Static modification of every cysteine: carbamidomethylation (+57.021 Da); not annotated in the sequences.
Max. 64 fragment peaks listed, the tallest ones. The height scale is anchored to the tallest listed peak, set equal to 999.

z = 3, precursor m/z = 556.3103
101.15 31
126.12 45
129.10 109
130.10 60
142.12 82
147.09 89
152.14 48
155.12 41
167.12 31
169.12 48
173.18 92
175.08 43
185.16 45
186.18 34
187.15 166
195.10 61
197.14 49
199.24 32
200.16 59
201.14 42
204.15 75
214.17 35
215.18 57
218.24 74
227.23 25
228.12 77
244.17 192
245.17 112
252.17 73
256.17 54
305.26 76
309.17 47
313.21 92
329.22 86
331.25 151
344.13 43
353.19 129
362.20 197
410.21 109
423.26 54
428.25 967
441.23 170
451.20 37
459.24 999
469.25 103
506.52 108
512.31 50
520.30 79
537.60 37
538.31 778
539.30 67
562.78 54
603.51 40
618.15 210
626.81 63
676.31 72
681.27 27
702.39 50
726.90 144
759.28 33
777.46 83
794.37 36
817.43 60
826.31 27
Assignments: y1-H2O = 129.10, y1 = 147.09, a2 = 187.15, b2-H2O = 197.14, y2-H2O = 200.16, b2 = 215.18, y2 = 218.24, y3 = 331.25, y10^2 = 506.52, y11^2 = 562.78, y12^2 = 626.81, y7 = 702.39, y14^2 = 726.90, y15^2 = 777.46, y8 = 817.43
Top candidate: LTTVQIGHDNSGLLAK (0.99)
Modified residues: none
Formula: C72H123N21O24
Calculated mass: 1665.9050 Da
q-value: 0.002
Precursor neutral mass: 1665.909 Da
Order not fixed by the main ion series: T3-V4, G7-H8, N10-L13

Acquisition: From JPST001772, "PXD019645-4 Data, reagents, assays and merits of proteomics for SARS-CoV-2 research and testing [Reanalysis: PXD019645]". Cleavage enzyme: trypsin. Data acquired on Orbitrap Fusion Lumos. MS2 resolution: low (0.5 m/z tolerance).